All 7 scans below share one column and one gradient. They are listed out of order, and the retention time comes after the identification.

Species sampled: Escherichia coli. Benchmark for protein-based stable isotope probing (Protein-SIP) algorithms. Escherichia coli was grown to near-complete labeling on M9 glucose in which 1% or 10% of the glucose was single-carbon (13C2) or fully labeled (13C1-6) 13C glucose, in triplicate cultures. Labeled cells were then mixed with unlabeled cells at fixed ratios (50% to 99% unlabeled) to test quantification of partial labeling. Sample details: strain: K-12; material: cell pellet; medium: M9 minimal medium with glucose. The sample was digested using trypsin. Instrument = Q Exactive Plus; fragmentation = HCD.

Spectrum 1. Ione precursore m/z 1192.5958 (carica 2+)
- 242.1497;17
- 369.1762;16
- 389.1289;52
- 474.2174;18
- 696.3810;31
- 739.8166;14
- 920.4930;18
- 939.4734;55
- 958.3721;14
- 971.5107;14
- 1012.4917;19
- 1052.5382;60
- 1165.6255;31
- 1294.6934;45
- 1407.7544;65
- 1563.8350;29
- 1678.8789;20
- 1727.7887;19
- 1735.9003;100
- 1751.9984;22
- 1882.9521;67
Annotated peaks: y(6) (696.3810), y(8) (939.4734), y(9) (1052.5382), y(10) (1165.6255), y(11) (1294.6934), y(12) (1407.7544), y(14) (1563.8350), y(15) (1678.8789), y(16) (1735.9003), y(17) (1882.9521), b(4) (389.1289), b(17)-H2O (1727.7887), int LQ (242.1497)
Proposed sequence: SGEDIFGDGVLEILQDGFGFLR
Match confidence: almost certain
Recorded at 129.2 min

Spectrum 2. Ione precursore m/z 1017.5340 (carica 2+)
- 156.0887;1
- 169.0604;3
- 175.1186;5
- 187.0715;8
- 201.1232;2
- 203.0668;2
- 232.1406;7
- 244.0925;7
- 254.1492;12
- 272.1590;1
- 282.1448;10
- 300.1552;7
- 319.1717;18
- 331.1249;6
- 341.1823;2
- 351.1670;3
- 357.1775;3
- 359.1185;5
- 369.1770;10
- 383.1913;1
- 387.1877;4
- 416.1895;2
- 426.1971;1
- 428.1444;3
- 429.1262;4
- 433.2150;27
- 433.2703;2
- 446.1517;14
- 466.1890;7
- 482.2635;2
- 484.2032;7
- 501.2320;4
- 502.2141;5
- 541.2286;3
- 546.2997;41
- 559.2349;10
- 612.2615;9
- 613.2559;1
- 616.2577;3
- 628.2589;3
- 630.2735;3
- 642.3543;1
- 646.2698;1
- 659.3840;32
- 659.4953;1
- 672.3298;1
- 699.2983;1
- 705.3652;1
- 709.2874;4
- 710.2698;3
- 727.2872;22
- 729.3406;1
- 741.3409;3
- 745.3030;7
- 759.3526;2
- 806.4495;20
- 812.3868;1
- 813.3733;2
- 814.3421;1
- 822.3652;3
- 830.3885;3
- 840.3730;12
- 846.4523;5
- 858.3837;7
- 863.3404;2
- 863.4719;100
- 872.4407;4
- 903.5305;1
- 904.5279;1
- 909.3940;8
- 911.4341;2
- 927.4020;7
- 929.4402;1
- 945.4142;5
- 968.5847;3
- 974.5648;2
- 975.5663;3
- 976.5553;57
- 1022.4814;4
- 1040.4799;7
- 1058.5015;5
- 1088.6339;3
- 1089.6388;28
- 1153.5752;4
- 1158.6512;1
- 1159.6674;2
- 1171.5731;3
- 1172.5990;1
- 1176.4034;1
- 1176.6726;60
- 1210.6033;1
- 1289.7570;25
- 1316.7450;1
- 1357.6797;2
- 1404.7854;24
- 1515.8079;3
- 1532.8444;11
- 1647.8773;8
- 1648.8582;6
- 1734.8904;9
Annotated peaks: y(1) (175.1186), y(2) (232.1406), y(3) (319.1717), y(4) (433.2150), y(5) (546.2997), y(6) (659.3840), y(7) (806.4495), y(8) (863.4719), y(9) (976.5553), y(10) (1089.6388), y(11) (1176.6726), y(12) (1289.7570), y(13) (1404.7854), y(14) (1532.8444), y(15) (1647.8773), y(16) (1734.8904), b(2) (187.0715), b(3) (300.1552), b(4) (387.1877), b(5) (502.2141), b(6) (630.2735), b(7) (745.3030), b(8) (858.3837), b(9) (945.4142), b(10) (1058.5015), b(11) (1171.5731), y(4)-NH3 (416.1895), y(6)-NH3 (642.3543), y(8)-NH3 (846.4523), y(14)-NH3 (1515.8079), b(2)-H2O (169.0604), b(3)-H2O (282.1448), b(4)-H2O (369.1770), b(5)-H2O (484.2032), b(6)-H2O (612.2615), b(7)-H2O (727.2872), b(8)-H2O (840.3730), b(9)-H2O (927.4020), b(10)-H2O (1040.4799), b(11)-H2O (1153.5752), b(12)-H2O (1210.6033), a(3) (272.1590), a(8) (830.3885), int IS (201.1232), int SD (203.0668), int DQ (244.0925), int SDQ (331.1249), int QDL (357.1775), int DQD (359.1185), int SDQD (446.1517)
Proposed sequence: EGISDQDLSLLGFILNSGR
Match confidence: highly likely
Recorded at 120.5 min

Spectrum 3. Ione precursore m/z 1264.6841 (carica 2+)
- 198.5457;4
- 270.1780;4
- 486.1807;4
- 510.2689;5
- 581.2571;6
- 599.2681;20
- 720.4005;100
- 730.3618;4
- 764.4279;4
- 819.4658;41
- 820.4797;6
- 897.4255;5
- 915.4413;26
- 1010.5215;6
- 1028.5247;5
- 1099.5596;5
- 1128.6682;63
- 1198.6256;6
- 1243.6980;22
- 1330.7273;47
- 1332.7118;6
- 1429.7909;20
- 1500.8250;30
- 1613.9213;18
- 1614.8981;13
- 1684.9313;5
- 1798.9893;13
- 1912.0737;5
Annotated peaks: y(4) (510.2689), y(6) (720.4005), y(7) (819.4658), y(10) (1128.6682), y(11) (1243.6980), y(12) (1330.7273), y(13) (1429.7909), y(14) (1500.8250), y(15) (1613.9213), y(16) (1684.9313), y(17) (1798.9893), y(18) (1912.0737), b(7) (730.3618), b(9) (915.4413), b(10) (1028.5247), b(11) (1099.5596), b(12) (1198.6256), b(5)-H2O (486.1807), b(6)-H2O (599.2681), b(9)-H2O (897.4255), b(10)-H2O (1010.5215)
Proposed sequence: DATESIINALAVSDPLVVPLSFTR
Match confidence: almost certain
Recorded at 124.7 min

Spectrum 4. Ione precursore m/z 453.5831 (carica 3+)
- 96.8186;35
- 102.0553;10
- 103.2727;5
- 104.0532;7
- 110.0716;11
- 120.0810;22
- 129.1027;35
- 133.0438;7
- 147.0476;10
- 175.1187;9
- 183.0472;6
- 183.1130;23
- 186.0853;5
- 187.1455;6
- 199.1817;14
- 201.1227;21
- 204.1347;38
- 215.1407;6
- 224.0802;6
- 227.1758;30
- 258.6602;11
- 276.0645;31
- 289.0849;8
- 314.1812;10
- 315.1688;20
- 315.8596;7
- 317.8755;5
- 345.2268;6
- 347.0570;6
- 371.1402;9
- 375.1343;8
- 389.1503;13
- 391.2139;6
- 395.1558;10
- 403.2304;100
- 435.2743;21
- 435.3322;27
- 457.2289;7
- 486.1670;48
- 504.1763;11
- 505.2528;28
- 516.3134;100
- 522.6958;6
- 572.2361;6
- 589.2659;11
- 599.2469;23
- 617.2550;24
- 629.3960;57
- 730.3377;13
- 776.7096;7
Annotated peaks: y(2) (204.1347), y(4) (403.2304), y(5) (516.3134), y(5)++ (258.6602), y(6) (629.3960), b(3) (389.1503), b(4) (504.1763), b(5) (617.2550), b(6) (730.3377), y(1)-H2O (129.1027), y(3)-H2O (314.1812), y(3)-NH3 (315.1688), b(3)-H2O (371.1402), b(4)-H2O (486.1670), b(5)-H2O (599.2469), a(1) (102.0553), a(2) (201.1227), a(5) (589.2659), int QG (186.0853), int LL-CO (199.1817), int LL (227.1758), int C(cam)D (276.0645), int VC(cam)D (375.1343), imm(C(cam)) (133.0438)
Proposed sequence: EVC(cam)DLLLLAQGK
Match confidence: almost certain
Recorded at 94.5 min

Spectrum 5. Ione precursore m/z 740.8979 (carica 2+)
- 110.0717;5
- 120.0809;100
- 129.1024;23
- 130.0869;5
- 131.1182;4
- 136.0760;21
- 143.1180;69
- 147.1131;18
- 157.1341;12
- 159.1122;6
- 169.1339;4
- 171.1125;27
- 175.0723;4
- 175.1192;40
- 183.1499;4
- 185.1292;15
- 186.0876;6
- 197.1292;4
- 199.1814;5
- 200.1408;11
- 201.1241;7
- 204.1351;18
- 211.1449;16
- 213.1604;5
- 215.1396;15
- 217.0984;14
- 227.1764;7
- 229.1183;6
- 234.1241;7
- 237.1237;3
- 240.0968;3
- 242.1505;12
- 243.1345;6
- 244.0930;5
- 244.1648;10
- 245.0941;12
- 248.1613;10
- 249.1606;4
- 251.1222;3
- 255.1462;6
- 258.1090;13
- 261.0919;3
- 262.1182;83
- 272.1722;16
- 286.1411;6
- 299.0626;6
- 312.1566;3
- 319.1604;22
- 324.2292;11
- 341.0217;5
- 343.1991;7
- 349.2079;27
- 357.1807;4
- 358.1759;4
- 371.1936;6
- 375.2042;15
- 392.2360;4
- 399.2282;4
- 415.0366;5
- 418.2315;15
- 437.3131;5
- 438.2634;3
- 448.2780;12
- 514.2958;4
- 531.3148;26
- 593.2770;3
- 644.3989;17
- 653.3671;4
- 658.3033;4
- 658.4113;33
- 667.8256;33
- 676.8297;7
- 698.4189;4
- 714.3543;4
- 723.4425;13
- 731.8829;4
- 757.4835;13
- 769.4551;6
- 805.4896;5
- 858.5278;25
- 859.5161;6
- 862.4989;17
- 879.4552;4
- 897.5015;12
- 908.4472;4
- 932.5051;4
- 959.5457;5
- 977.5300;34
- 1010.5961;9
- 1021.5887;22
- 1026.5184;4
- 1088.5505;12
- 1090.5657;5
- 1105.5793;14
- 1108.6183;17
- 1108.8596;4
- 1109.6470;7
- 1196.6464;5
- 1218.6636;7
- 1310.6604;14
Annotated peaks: y(1) (147.1131), y(2) (204.1351), y(3) (319.1604), y(4) (418.2315), y(5) (531.3148), y(6) (644.3989), y(7) (757.4835), y(8) (858.5278), y(9) (1021.5887), y(10) (1108.6183), b(2) (171.1125), b(3) (286.1411), y(1)-H2O (129.1024), y(1)-NH3 (130.0869), y(5)-NH3 (514.2958), a(2) (143.1180), precursor-H2O++ (731.8829), imm(Y) (136.0760)
Proposed sequence: GLDSSYTLILVDGK
Match confidence: almost certain
Probable co-eluting peptide: FNLQDGFPLVTTK (2+), giving y(2) (248.1613), b(2) (262.1182), y(3) (349.2079), b(3) (375.2042), y(4) (448.2780), y(6) (658.4113), y(8) (862.4989), y(9) (977.5300)
Recorded at 94.4 min

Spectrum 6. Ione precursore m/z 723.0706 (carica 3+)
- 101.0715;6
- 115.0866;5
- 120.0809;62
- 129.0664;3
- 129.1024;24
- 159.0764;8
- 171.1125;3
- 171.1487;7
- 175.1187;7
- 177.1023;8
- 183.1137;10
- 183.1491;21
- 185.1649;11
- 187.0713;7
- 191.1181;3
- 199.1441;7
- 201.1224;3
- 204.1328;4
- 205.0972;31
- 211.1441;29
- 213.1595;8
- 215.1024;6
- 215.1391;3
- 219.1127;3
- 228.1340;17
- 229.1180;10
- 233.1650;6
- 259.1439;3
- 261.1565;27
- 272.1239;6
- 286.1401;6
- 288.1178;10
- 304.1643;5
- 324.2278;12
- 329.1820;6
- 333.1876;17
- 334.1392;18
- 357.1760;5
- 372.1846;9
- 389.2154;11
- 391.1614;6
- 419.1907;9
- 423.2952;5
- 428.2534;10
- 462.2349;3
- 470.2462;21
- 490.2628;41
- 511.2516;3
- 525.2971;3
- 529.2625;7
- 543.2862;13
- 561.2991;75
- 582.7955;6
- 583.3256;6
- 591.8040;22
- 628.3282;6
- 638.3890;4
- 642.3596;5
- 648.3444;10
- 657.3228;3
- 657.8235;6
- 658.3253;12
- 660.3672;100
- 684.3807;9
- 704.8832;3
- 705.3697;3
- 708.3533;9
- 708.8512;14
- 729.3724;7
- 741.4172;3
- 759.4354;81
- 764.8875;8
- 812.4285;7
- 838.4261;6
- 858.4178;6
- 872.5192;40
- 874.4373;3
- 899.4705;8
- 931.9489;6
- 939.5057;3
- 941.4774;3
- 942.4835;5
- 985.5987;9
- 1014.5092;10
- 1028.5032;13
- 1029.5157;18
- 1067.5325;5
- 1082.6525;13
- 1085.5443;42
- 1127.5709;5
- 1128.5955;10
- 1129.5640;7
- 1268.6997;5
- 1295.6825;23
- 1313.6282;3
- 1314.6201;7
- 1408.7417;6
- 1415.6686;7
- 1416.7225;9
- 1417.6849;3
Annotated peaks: y(2) (204.1328), y(3) (261.1565), y(4) (389.2154), y(5) (490.2628), y(6) (561.2991), y(7) (660.3672), y(8) (759.4354), y(9) (872.5192), y(10) (985.5987), y(11) (1082.6525), y(13) (1268.6997), b(2) (129.0664), b(3) (228.1340), b(4) (357.1760), b(6) (529.2625), b(9) (899.4705), b(10) (1014.5092), b(11) (1085.5443), b(11)++ (543.2862), b(12)++ (591.8040), b(13) (1295.6825), b(13)++ (648.3444), b(14)++ (704.8832), y(1)-H2O (129.1024), y(4)-NH3 (372.1846), y(7)-H2O (642.3596), y(8)-H2O (741.4172), y(9)-NH3++ (428.2534), b(6)-H2O (511.2516), b(11)-H2O (1067.5325), b(12)-H2O++ (582.7955), a(2) (101.0715), a(4) (329.1820), int DA-CO (159.0764), int AV (171.1125), int VV-CO (171.1487), int PL-CO (183.1491), int IV-CO (185.1649), int DA (187.0713), int VV (199.1441), int VE-CO (201.1224), int PL (211.1441), int IV (213.1595), int VE (229.1180), int PLI (324.2278), int PLIV (423.2952)
Proposed sequence: GAVETAEKLDAPLIVVATQGGK
Match confidence: almost certain
Probable co-eluting peptide: FGVDAFITGEVSEQTIHSAR (3+), giving y(1) (175.1187), b(2) (205.0972), b(3) (304.1643), y(3) (333.1876), b(4) (419.1907), y(4) (470.2462), y(6) (684.3807), y(8) (941.4774)
Recorded at 86.7 min

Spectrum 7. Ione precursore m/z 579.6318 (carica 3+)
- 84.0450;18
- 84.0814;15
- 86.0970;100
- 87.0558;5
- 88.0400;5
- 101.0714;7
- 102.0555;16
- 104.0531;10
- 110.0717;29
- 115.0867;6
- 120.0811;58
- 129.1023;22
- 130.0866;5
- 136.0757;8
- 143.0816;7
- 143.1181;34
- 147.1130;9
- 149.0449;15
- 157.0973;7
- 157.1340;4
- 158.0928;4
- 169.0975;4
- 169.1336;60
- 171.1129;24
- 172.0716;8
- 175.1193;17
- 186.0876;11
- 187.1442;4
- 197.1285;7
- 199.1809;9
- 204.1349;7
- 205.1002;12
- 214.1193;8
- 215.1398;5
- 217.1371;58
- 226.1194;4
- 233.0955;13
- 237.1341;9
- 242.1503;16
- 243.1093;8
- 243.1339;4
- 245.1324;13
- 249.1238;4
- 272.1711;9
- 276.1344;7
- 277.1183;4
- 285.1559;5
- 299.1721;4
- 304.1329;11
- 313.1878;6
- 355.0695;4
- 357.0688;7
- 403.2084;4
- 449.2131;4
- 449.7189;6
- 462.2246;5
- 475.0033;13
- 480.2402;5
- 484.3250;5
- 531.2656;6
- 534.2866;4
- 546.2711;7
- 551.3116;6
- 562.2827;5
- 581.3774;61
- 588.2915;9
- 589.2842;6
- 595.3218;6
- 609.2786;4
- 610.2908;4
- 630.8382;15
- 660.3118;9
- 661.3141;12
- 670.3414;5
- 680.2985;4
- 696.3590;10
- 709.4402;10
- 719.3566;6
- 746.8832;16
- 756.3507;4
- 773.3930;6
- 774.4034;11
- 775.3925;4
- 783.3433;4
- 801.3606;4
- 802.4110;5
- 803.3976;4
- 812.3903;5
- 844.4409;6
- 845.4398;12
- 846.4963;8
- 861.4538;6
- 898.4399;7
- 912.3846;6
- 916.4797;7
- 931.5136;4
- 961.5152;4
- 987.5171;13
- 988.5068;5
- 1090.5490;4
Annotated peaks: y(1) (175.1193), y(4) (484.3250), y(5) (581.3774), y(6) (709.4402), y(7) (846.4963), y(8) (961.5152), y(10)++ (595.3218), y(11)++ (630.8382), y(12)++ (696.3590), y(13)++ (746.8832), b(2) (245.1324), y(1)-NH3 (158.0928), y(14)-H2O++ (803.3976), a(2) (217.1371), int TMA (304.1329), imm(E-H2O) (84.0450), imm(L/I) (86.0970), imm(D) (88.0400), imm(Q) (101.0714), imm(E) (102.0555), imm(M) (104.0531), imm(H) (110.0717)
Proposed sequence: IMTMAVEDHQPPLVR
Match confidence: almost certain
Recorded at 66.0 min